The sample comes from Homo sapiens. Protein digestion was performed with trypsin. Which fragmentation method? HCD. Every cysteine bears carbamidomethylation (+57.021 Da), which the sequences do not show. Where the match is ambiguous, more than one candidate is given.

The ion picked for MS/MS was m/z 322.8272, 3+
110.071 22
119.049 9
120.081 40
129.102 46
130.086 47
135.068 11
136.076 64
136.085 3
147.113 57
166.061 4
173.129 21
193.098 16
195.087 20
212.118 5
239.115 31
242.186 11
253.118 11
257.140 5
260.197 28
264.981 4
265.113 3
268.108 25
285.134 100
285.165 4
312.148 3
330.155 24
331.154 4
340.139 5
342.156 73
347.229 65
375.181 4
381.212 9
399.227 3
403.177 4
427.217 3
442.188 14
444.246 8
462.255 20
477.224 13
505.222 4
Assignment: FHGYN[Deamidated]SLK (confidence 99%)
Modified residues: deamidation on N5; Molecular formula: C45H63N11O13; Mass error: -0.9 ppm; Cleavages seen: 6 of 7; From protein: Monoacylglycerol lipase ABHD2 (ABHD2, P08910); Organism: Homo sapiens; Precursor neutral mass: 965.460 Da; Stretches of unproven order: F1-H2
Labelled peaks: 110.071 is H immonium, 120.081 is F immonium, 129.102 is y1-H2O, 130.086 is y1-NH3, 136.076 is Y immonium, 147.113 is y1, 195.087 is internal-HG, 242.186 is y2-H2O, 257.140 is a2, 260.197 is y2, 285.134 is b2, 342.156 is b3, 347.229 is y3, 444.246 is y4-H2O, 462.255 is y4, 477.224 is a4, 505.222 is b4